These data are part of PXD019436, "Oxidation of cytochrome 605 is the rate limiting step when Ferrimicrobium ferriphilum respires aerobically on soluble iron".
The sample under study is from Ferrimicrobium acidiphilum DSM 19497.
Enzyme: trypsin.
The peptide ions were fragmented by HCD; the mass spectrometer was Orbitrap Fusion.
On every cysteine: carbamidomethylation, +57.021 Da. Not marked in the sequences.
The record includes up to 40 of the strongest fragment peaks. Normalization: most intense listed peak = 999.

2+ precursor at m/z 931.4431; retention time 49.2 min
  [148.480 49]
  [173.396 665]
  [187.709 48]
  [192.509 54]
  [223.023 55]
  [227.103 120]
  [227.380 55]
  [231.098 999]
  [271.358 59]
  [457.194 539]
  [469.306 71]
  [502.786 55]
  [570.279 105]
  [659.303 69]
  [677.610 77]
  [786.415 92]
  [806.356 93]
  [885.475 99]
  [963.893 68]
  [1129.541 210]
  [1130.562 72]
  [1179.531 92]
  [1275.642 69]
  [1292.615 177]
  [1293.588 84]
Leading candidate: IIELMDAVDEYIPEPD (highly likely, 90%)
Mods: none
Chemical formula: C83H128N16O30S
Calculated monoisotopic mass: 1860.8703 Da
Error: +0.7 ppm
Matched intensity: 59%
From protein: Elongation factor Tu (tuf, A0A0D8FWX0)
Residues: 190-205
Neutral mass: 1860.872 Da
Residues the ladder does not order: I1-L4, M5-A7, D9-E10, P13-E14, P15-D16
Fragment ions:
- internal PE, 227.103
- y2, 231.098
- y4, 457.194
- b4, 469.306
- y5, 570.279
- b7, 786.415
- b8, 885.475
- b10, 1129.541
- b11, 1292.615